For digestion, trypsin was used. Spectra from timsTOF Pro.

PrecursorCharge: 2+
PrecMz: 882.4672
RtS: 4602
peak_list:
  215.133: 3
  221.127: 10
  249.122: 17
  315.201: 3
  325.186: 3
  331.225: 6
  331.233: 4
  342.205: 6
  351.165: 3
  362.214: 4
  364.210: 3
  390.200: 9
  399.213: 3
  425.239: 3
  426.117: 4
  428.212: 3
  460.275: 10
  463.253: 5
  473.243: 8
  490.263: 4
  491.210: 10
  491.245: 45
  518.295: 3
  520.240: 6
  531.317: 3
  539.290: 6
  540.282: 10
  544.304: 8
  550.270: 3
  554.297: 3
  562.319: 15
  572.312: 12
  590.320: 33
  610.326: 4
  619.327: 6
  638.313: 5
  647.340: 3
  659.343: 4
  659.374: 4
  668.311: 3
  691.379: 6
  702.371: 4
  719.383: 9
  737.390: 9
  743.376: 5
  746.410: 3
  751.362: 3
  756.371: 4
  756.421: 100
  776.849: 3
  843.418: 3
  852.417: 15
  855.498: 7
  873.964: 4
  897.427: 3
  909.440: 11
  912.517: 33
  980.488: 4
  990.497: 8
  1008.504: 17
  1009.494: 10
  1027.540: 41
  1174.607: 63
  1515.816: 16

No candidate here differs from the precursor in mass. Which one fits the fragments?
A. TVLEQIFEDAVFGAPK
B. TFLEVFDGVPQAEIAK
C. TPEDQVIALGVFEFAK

Option B. Tally of matched b and y ions: 1 for A, 18 for B and 0 for C.

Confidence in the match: 99%
Ion assignments:
m/z 756.421: y7
m/z 1174.607: y11
m/z 491.245: b4
m/z 1027.540: y10
m/z 912.517: y9
m/z 590.320: b5
m/z 1008.504: b9
m/z 249.122: b2
m/z 1515.816: y14
m/z 852.417: b7
m/z 572.312: b5-H2O
m/z 909.440: b8
m/z 460.275: y4
m/z 221.127: a2
m/z 719.383: b6-H2O
m/z 737.390: b6
m/z 390.200: int FLE
m/z 473.243: b4-H2O
m/z 990.497: b9-H2O
m/z 855.498: y8
m/z 342.205: int LEV
m/z 463.253: a4
m/z 659.374: y6
m/z 873.964: parent-NH3++
m/z 331.233: y3
m/z 362.214: b3
m/z 531.317: y5
m/z 325.186: int VPQ